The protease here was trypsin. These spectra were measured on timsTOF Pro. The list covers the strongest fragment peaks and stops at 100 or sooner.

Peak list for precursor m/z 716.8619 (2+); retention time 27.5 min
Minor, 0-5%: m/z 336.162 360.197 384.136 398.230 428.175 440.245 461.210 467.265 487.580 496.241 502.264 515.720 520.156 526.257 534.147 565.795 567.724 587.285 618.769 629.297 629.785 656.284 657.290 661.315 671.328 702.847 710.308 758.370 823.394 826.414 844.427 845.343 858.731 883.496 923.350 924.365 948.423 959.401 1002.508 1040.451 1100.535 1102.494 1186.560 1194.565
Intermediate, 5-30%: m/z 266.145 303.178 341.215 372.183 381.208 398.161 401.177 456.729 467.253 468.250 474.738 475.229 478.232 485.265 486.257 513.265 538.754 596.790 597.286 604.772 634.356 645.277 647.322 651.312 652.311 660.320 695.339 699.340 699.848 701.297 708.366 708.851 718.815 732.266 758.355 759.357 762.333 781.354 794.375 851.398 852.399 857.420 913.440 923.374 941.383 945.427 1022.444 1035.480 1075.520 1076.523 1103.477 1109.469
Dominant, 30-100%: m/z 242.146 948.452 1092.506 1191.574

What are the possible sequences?
IQVGSPGC[+57.0215]C[+57.0215]IITK
Certainty: 0.99

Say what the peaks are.
242.15 is b(2); 341.22 is b(3); 372.18 is internal-QVGS; 381.21 is b(4)-17; 398.23 is b(4); 467.27 is b(5)-18; 468.25 is b(5)-17; 474.74 is y(8)(2+); 485.27 is b(5); 587.29 is y(11)-18(2+); 634.36 is y(5); 651.31 is y(12)-18(2+); 660.32 is y(12)(2+); 708.37 is precursor-17(2+); 781.35 is b(8)-18; 794.38 is y(6); 851.40 is y(7); 941.38 is b(9)-18; 948.45 is y(8); 959.40 is b(9); 1035.48 is y(9); 1092.51 is y(10); 1191.57 is y(11)